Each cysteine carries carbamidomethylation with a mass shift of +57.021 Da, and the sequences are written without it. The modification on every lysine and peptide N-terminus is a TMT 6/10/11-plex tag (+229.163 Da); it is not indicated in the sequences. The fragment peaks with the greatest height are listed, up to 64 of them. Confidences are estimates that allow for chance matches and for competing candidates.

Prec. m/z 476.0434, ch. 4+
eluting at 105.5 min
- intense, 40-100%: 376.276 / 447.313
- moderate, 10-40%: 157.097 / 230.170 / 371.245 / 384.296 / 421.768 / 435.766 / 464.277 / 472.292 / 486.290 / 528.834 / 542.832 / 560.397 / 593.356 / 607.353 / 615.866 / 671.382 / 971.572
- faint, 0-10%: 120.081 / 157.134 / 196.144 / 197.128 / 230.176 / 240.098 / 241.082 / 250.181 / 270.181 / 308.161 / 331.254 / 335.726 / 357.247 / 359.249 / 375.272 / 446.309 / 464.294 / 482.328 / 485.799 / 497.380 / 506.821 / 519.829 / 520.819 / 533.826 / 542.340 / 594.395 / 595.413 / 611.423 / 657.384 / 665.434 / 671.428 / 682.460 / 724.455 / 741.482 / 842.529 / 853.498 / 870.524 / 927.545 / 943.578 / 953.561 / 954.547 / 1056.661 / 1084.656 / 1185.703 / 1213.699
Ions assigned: 376.28: y1, 447.31: y2, 560.40: y3, 250.18: b2(2+), 741.48: b4, 371.25: b4(2+), 870.52: b5, 435.77: b5(2+), 971.57: b6, 486.29: b6(2+), 1084.66: b7, 542.83: b7(2+), 1213.70: b8, 607.35: b8(2+), 671.38: b9(2+), 359.25: y1-NH3, 671.43: y4-NH3, 482.33: b2-NH3, 595.41: b3-NH3, 724.46: b4-NH3, 853.50: b5-NH3, 953.56: b6-H2O, 954.55: b6-NH3, 533.83: b7-H2O(2+), 842.53: a5, 943.58: a6, 1056.66: a7, 1185.70: a8, 230.17: tag ion
Suggested sequence: IRLEETLEQLAK (0.99)
Matched intensity: 63% | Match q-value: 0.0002 | Source protein: Oxysterol-binding protein 1 (OSBP, P22059) | Residues: 302-313 | Measured neutral mass: 1900.144 Da

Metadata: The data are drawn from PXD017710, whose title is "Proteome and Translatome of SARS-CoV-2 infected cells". Species: Homo sapiens. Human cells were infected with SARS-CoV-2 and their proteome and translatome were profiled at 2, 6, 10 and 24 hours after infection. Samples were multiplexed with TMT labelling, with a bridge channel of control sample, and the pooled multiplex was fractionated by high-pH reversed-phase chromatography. Sample details: run type: fraction series; material: cells; fraction: 5. Peptides were produced with trypsin as the protease. Fragmentation: HCD; instrument: Q Exactive HF.